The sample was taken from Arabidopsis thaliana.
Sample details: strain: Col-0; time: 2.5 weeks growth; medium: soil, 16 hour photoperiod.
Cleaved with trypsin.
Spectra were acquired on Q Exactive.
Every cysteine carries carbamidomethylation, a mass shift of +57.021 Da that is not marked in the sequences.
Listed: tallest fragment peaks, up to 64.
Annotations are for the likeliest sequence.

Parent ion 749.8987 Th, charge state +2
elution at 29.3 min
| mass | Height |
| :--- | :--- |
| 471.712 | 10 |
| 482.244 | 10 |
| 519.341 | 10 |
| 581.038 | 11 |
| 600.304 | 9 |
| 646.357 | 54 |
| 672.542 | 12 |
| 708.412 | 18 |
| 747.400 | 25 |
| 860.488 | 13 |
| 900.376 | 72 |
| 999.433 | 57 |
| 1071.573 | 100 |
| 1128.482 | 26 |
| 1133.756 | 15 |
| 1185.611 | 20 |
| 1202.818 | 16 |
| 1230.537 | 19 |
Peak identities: 646.357 is y6 | 747.400 is y7 | 860.488 is y8 | 1071.573 is y10 | 1185.611 is y11
Best hit: AIENPNLTPSSSLR - probable
PTMs: none; Monoisotopic mass: 1497.7787 Da; Mass error: +2.8 ppm; Cleavages seen: 5 of 13; Residues whose order the peaks leave open: A1-E3, P5-N6, P9-R14